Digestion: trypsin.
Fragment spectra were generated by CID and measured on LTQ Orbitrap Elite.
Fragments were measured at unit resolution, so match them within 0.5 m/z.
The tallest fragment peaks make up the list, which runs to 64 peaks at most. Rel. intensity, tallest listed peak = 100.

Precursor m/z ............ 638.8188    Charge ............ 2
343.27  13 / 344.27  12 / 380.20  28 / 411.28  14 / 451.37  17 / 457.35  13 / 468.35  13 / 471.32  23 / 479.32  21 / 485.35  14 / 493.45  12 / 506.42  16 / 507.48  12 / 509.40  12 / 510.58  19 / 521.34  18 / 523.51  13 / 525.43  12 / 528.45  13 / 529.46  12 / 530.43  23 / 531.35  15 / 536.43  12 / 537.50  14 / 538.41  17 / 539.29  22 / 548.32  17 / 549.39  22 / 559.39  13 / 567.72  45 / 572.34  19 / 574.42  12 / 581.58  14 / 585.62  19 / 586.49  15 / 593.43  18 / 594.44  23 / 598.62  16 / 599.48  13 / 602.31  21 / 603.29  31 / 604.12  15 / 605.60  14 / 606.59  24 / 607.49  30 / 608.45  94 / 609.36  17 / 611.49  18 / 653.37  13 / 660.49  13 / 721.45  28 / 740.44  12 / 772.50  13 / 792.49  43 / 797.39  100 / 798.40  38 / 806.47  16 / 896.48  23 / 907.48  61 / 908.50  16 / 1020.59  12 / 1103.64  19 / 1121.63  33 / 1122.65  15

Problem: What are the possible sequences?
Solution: {"AANLDAIHDTVH": "99%"}

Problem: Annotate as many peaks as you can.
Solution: 457.35 (a5+), 468.35 (b5-NH3+), 471.32 (y4+), 485.35 (b5+), 538.41 (b6-H2O+), 539.29 (b6-NH3+), 567.72 (y10++), 603.29 (y11++), 608.45 (y5+), 609.36 (y5+ iso1), 721.45 (y6+), 792.49 (y7+), 806.47 (b8+), 907.48 (y8+), 908.50 (y8+ iso1), 1020.59 (y9+), 1103.64 (b11-H2O+), 1121.63 (b11+), 1122.65 (b11+ iso1)

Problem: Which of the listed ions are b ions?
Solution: b5, b8 and b11.

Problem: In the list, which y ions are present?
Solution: y4, y5, y6, y7, y8, y9, y10 and y11.

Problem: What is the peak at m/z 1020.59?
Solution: At m/z 1020.59 the ion is y9+, which denotes the last 9 residues (LDAIHDTVH), charge 1+.